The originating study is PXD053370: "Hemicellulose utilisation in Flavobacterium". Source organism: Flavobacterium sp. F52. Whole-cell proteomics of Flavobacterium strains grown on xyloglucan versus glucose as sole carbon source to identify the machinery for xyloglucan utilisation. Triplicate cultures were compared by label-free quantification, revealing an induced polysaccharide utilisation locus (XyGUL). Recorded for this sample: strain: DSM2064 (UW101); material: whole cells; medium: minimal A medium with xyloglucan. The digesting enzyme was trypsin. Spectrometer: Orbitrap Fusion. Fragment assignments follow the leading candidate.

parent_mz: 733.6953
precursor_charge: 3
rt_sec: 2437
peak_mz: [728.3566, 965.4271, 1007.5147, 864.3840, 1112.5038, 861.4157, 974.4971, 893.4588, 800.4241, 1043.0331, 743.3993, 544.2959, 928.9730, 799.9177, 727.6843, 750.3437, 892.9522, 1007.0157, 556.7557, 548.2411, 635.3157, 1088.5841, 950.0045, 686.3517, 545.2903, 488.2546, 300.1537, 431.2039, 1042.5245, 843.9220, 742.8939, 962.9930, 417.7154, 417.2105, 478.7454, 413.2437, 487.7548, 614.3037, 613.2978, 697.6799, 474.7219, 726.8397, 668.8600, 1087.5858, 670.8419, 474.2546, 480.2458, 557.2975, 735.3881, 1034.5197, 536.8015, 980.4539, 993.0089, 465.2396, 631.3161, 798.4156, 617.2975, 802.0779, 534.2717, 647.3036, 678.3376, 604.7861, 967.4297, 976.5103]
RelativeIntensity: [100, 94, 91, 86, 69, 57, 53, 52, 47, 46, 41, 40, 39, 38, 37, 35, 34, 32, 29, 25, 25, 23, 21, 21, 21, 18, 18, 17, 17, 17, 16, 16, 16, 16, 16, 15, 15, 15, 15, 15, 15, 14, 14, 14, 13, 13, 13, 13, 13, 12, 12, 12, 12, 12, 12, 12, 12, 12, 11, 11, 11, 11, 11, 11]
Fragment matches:
mz,ion
431.20,b8^2
478.75,b9-H2O^2
487.75,b9^2
488.25,b9^2 isotope
534.27,y4
544.30,b10^2
548.24,y9-NH3^2
556.76,y9^2
604.79,y10-NH3^2
613.30,y10^2
617.30,y5-H2O
635.32,y5
727.68,precursor-H2O^3
750.34,y6
861.42,b8
864.38,y7
965.43,y8
974.50,b9
1034.52,y18^2
1087.59,b10
1112.50,y9
Putative peptide: MDKNTTGLLLFTNDTDMIR - firm, 99%
Calculated monoisotopic mass: 2198.0711 Da
Mass error: -3.2 ppm
Share of listed intensity explained: 41%
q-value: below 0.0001
Precursor neutral mass: 2198.064 Da
Order not shown by the fragments: D2-L8, D16-R19